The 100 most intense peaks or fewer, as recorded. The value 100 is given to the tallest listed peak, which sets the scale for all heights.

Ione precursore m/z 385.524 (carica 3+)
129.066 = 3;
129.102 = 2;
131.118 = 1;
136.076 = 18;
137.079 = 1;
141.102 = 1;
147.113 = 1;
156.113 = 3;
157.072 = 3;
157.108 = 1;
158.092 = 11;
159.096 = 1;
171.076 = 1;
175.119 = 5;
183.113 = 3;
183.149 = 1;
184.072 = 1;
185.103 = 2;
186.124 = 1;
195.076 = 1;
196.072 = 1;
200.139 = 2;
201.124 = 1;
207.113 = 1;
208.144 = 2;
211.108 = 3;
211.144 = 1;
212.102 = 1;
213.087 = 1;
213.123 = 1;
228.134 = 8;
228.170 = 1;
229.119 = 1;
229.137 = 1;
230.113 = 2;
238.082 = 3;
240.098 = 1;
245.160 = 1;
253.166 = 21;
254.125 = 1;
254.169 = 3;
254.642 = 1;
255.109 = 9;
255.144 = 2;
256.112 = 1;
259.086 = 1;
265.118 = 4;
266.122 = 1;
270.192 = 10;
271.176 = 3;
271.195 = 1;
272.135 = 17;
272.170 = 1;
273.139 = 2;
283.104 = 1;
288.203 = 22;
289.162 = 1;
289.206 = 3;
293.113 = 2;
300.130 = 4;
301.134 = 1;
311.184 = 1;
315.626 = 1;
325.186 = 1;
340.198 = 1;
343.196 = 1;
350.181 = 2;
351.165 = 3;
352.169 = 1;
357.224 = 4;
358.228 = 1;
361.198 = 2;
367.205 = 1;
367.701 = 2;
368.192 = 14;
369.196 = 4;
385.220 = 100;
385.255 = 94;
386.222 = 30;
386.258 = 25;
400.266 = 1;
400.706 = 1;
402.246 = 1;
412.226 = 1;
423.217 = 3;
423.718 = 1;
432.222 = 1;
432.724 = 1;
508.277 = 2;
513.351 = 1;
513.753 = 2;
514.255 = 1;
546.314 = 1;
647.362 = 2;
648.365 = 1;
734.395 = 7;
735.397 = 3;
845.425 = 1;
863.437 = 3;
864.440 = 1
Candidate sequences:
1. GAYESTK[Carbamidomethyl]WR | fairly confident, 90%
PTMs: carbamidomethylation on K7
Monoisotopic mass: 1153.5516 Da
Backbone bonds with an ion: 7 of 8
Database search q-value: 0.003
Protein match: Serine-protein kinase ATM (ATM, Q13315)
Protein positions: 301-309
Measured neutral mass: 1153.550 Da
Residues the ladder does not order: G1-A2
Ion assignments: 175.119 is y1 +R | 361.198 is y2 +W | 546.314 is y3 +K[Carbamidomethyl] | 647.362 is y4 +T | 734.395 is y5 +S | 367.701 is y5(2+) | 863.437 is y6 +E | 432.222 is y6(2+) | 513.753 is y7(2+) +Y | 129.066 is b2 +GA | 157.108 is y1-18 | 158.092 is y1-17 | 845.425 is y6-18 | 423.217 is y6-18(2+) | 136.076 is imm. Y | 137.079 is imm. Y iso1 | 159.096 is y1-17 iso1 | 423.718 is y6-18(2+) iso1 | 432.724 is y6(2+) iso1 | 514.255 is y7(2+) iso1 | 648.365 is y4 iso1 | 735.397 is y5 iso1 | 864.440 is y6 iso1

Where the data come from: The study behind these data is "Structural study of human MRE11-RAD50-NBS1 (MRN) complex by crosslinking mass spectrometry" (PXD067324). Organism of origin: Homo sapiens. Recorded for this sample: material: purified recombinant MRN complex with ATM and DNA; strain: Expi293F (expression host); treatment: BS3 crosslinking with 80 bp dsDNA, ATP and ATM; extract: in-gel trypsin digest. The digest was prepared with trypsin. MS/MS acquired on Orbitrap Exploris 480. Peaks come from MaxQuant's processed lists, in which most multiply charged fragments are given as 1+.